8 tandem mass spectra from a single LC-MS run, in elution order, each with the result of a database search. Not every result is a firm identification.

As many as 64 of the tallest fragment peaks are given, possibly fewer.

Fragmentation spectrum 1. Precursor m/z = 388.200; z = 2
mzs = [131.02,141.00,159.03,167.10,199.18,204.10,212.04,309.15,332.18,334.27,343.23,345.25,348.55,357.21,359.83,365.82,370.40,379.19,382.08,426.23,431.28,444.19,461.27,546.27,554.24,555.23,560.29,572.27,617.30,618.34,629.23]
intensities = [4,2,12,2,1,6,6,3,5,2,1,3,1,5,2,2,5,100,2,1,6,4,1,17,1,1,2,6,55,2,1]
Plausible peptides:
- GTADVQGK [0.99]
Fragment matches: 131.02 a2+, 159.03 b2+, 204.10 y2+, 212.04 b3-H2O+, 309.15 y6++, 332.18 y3+, 345.25 b4+, 359.83 y7++, 379.19 parent-H2O++, 431.28 y4+, 444.19 b5+, 546.27 y5+, 572.27 b6+, 617.30 y6+, 618.34 y6+ 13C, 629.23 b7+

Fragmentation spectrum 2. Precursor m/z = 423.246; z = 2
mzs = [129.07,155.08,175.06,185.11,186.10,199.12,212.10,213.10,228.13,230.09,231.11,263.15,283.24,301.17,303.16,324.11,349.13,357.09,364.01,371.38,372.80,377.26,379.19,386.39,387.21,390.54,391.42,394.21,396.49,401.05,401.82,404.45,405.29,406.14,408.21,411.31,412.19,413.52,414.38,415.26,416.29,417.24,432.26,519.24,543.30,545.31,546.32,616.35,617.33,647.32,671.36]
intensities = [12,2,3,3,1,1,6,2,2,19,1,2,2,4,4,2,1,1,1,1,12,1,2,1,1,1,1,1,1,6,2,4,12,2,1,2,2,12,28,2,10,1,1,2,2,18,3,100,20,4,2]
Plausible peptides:
- TKAEIQR [0.50]
- TKAELQR [0.50]
I/L variants: identical fragment masses.
Fragment matches under the best match: 175.06 y1+, 212.10 b2-H2O+, 230.09 b2+, 301.17 b3+, 303.16 y2+, 372.80 y6++, 412.19 b4-H2O+, 414.38 parent-H2O++, 416.29 y3+, 417.24 y3+ 13C, 545.31 y4+, 546.32 y4+ 13C, 616.35 y5+, 617.33 y5+ 13C

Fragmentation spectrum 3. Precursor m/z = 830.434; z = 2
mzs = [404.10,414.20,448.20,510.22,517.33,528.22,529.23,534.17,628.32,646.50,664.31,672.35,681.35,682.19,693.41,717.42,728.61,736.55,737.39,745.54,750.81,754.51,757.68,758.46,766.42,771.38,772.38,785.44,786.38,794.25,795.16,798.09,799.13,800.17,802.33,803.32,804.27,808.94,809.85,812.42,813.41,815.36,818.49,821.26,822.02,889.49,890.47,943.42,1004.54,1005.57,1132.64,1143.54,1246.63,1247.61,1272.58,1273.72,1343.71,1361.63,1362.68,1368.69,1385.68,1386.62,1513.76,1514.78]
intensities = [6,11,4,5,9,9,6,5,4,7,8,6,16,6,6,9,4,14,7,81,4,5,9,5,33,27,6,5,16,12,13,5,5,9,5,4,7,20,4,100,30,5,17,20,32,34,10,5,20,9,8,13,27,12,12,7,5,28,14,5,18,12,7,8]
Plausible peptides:
- AVKDNQDATAEELKK [0.99]
Fragment matches: 414.20 b4+, 510.22 b5-H2O+, 517.33 y4+, 528.22 b5+, 646.50 y5+, 672.35 y12-H2O++, 681.35 y12++, 717.42 y6+, 736.55 y13-H2O++, 745.54 y13++, 757.68 b14++, 771.38 b7+, 772.38 b7+ 13C, 795.16 y14++, 818.49 y7+, 821.26 parent-H2O++, 889.49 y8+, 890.47 y8+ 13C, 943.42 b9+, 1004.54 y9+, 1005.57 y9+ 13C, 1132.64 y10+, 1143.54 b11+, 1246.63 y11+, 1247.61 y11+ 13C, 1272.58 b12+, 1273.72 b12+ 13C, 1343.71 y12-H2O+, 1361.63 y12+, 1362.68 y12+ 13C, 1368.69 b13-NH3+, 1385.68 b13+, 1386.62 b13+ 13C, 1513.76 b14+, 1514.78 b14+ 13C

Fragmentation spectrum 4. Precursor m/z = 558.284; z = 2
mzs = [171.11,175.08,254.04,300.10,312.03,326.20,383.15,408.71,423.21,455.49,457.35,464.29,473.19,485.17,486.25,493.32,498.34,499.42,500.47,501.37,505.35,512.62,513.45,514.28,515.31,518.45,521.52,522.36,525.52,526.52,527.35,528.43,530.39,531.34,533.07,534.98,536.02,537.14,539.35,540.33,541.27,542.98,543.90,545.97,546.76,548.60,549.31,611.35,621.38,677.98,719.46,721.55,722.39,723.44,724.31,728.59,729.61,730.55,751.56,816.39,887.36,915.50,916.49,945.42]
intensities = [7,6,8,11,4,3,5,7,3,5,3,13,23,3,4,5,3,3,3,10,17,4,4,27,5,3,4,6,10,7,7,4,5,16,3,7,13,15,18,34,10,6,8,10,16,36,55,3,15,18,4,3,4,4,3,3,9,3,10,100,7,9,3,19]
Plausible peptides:
- GIEPTLNEDK [0.95]
Fragment matches: 171.11 b2+, 300.10 b3+, 464.29 y8-H2O++, 473.19 y8++, 498.34 b5+, 505.35 y4+, 549.31 parent-H2O++, 611.35 b6+, 719.46 y6+, 816.39 y7+, 945.42 y8+

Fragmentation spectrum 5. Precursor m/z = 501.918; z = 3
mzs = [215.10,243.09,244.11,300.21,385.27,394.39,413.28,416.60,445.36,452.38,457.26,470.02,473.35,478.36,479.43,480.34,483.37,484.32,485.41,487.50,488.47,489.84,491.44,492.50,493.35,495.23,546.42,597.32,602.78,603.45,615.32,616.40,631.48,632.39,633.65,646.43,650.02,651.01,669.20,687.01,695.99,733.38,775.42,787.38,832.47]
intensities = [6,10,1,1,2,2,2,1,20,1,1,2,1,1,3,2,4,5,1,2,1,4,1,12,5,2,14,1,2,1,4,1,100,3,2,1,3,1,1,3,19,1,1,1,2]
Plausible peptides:
- IEGISDLRDESNR [0.90]
Fragment matches: 215.10 a2+, 243.09 b2+, 385.27 a4+, 445.36 y7++, 546.42 y9++, 615.32 b6+, 616.40 b6+ 13C, 631.48 y11++, 687.01 y12-H2O++, 695.99 y12++

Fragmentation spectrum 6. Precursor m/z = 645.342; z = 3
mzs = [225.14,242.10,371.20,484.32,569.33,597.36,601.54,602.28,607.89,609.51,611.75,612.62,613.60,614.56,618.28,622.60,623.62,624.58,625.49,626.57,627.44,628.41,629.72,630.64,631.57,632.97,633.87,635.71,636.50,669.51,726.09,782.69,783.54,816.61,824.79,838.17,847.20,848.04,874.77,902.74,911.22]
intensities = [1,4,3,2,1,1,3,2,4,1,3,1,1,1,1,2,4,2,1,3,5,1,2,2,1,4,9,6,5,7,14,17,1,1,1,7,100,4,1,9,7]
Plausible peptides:
- IQEILDNEEYIKEVAK [0.90]
Fragment matches: 242.10 b2+, 371.20 b3+, 607.89 y15+++, 611.75 y10++, 726.09 y12++, 782.69 y13++, 838.17 y14-H2O++, 847.20 y14++, 911.22 y15++

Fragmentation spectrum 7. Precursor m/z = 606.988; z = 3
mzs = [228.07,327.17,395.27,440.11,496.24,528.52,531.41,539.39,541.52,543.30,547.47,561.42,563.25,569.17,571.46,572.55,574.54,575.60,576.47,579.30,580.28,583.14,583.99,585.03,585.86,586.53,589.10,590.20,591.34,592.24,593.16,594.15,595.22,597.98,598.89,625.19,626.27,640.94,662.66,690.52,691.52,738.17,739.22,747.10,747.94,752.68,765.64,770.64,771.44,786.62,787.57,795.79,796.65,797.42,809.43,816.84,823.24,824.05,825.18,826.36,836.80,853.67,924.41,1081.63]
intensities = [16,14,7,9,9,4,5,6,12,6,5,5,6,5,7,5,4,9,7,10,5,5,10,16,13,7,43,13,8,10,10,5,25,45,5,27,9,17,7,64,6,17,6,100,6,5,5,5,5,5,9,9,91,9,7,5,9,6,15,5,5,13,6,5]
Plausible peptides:
- LNVIVDKIDALEDSM(+15.99)K [0.99]
Fragment matches: 228.07 b2+, 327.17 b3+, 496.24 y4+, 539.39 b5+, 541.52 b10++, 597.98 b11++, 625.19 y5+, 626.27 y5+ 13C, 640.94 y11++, 690.52 y12++, 738.17 y6+ or y13-H2O++, 747.10 y13++, 787.57 y14-H2O++, 796.65 y14++, 809.43 y7+, 836.80 b15++, 853.67 y15++, 924.41 y8+, 1081.63 b10+

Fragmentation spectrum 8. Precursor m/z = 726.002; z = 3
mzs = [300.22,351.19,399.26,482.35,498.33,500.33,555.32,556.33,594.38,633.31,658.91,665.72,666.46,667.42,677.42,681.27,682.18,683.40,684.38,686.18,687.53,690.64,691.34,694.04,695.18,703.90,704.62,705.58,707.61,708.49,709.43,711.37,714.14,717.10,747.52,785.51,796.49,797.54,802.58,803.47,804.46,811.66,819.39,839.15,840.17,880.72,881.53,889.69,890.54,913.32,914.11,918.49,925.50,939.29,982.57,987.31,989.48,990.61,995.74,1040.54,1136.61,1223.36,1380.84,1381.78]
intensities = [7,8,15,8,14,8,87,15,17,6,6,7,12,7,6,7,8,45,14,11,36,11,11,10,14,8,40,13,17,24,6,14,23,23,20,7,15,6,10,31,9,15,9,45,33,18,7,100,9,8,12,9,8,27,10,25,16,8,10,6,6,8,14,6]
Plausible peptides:
- ADLVTGM(+15.99)VGEFDELQGFM(+15.99)GK [0.99]
Fragment matches: 300.22 b3+, 351.19 y3+, 399.26 b4+, 482.35 b5-H2O+, 498.33 y4+, 500.33 b5+, 555.32 y5+, 556.33 y5+ 13C, 594.38 y10++, 658.91 y11++, 666.46 y6-NH3+, 667.42 y6-NH3+ 13C, 683.40 y6+, 684.38 y6+ 13C, 687.53 y12++, 747.52 b14++, 785.51 b8-H2O+, 796.49 y7+, 797.54 y7+ 13C, 802.58 b15-H2O++, 803.47 b8+, 804.46 b8+ 13C, 811.66 b15++, 839.15 y15++, 889.69 y16++, 925.50 y8+, 939.29 y17++, 987.31 b18++ or y18-NH3++, 989.48 b10+, 990.61 b10+ 13C, 995.74 y18++, 1040.54 y9+, 1136.61 b11+

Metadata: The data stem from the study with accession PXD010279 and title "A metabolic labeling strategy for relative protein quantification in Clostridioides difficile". The analysed material came from Clostridioides difficile 630. The study establishes 15N metabolic labeling for relative protein quantification in Clostridioides difficile 630Δerm. Cytosolic proteomes of cells grown in complex medium (BHI) and two minimal media (CDMM, CDCM), harvested in late exponential and early stationary phase in biological triplicates, were spiked with a 15N-labelled heavy standard and compared with label-free quantification (NSAF, LFQ). Conditions of this sample: strain: 630Δerm; material: cells; extract: cytosolic protein fraction; medium: brain heart infusion (BHI) complex medium; time: early stationary phase; internal standard: 15N-labelled cells grown on 15N-CDCM. Protease: trypsin. Instrument: LTQ Orbitrap Velos; fragmentation: CID. Fragment m/z values are accurate only to about 0.5.